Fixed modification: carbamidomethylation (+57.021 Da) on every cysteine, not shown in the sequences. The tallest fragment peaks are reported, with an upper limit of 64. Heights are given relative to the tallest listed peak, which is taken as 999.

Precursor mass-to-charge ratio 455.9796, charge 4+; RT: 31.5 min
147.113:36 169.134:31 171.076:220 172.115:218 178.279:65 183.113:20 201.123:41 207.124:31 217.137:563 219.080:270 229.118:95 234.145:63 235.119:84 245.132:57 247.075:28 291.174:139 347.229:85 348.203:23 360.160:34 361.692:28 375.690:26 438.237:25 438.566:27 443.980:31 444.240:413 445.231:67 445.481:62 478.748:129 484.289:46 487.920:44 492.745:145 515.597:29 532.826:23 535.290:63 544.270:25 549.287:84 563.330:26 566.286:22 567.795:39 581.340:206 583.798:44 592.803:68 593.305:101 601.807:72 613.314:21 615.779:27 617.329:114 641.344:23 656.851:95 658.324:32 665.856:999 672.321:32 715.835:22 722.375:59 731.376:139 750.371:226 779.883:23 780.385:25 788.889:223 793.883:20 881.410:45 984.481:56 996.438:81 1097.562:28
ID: MIDMPVERMHPHLSK
Match probability: 99%
PTMs: none
Chemical formula: C78H129N23O21S3
Calculated mass: 1819.8896 Da
Mass error: -0.1 ppm
Intensity explained: 68%
Bonds covered: 10 of 14
Order taken from the database: M1-I2, E7-H10
Peaks accounted for:
147.11 y1
183.11 internal-LS-H2O
201.12 internal-LS
207.12 internal-HP-CO
217.14 a2
219.08 internal-DM-CO
229.12 internal-ID
234.15 y2
235.12 internal-HP
245.13 b2
247.08 internal-DM
291.17 y5++
347.23 y3
348.20 internal-PHL
360.16 b3
444.24 y11+++
484.29 y4
487.92 y12+++
563.33 y5-H2O
567.80 y9++
581.34 y5
613.31 internal-PVERM
617.33 y10++
656.85 y11-H2O++
665.86 y11++
722.38 y12-H2O++
731.38 y12++
750.37 internal-PVERMH
779.88 y13-H2O++
780.39 y13-H2O++ isotope
788.89 y13++

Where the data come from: The study covers Homo sapiens and Mus musculus. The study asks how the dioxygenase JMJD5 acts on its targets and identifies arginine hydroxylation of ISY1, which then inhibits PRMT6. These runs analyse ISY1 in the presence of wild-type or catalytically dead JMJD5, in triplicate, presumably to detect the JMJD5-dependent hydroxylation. Sample details: genotype: JMJD5 catalytically dead mutant. The peptides result from digestion with trypsin. Instrument: Orbitrap Fusion Lumos; fragmentation: HCD.